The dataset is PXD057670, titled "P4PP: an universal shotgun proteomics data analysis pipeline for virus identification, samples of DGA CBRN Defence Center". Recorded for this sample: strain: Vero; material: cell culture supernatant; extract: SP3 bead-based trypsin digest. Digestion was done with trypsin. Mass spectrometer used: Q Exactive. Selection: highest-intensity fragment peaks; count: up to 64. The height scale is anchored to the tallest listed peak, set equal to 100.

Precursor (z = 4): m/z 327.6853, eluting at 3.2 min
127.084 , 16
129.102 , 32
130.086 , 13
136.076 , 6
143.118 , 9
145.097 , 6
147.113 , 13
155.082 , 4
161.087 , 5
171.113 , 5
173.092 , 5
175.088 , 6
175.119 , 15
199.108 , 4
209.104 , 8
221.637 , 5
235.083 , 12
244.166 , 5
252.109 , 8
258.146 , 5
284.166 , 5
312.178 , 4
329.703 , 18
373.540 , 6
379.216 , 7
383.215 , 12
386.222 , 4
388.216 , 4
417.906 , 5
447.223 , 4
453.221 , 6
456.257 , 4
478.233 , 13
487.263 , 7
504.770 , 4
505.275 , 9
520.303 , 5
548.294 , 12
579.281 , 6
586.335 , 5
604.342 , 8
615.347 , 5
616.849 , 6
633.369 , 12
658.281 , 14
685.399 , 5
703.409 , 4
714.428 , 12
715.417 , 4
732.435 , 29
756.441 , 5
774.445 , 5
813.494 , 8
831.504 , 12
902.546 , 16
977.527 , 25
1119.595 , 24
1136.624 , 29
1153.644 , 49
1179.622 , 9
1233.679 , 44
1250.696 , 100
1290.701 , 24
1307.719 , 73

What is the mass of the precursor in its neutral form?
1306.712 Da [(m/z − 1.00728) × 4].

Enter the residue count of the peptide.
It has 12 residues.

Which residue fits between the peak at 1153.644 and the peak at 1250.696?
The distance between the peaks is 97.052, which fits the residue mass of proline (P), 97.053.

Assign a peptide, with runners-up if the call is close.
* GPNHAVVSRKDK [confident, 99%]

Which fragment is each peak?
129.102 = y1-H2O, 130.086 = y1-NH3, 143.118 = internal-AV-CO, 147.113 = y1, 155.082 = b2, 171.113 = internal-AV, 209.104 = internal-HA, 252.109 = internal-NH, 487.263 = internal-SRKD, 520.303 = y9²⁺, 616.849 = y11-H2O²⁺, 633.369 = y5, 714.428 = y6-H2O, 715.417 = y6-NH3, 732.435 = y6, 813.494 = y7-H2O, 831.504 = y7, 902.546 = y8, 1136.624 = y10-NH3, 1153.644 = y10, 1233.679 = y11-NH3, 1250.696 = y11, 1307.719 = precursor

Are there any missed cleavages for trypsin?
Yes, 2; the enzyme did not cut after R9 and K10.

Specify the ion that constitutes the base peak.
m/z 1250.696 is assigned as y11, that is, the last 11 residues (PNHAVVSRKDK), charge 1+.

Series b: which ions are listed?
b2.

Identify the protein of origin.
Serotransferrin (TF, Q29443, Bos taurus), residues 608 to 619.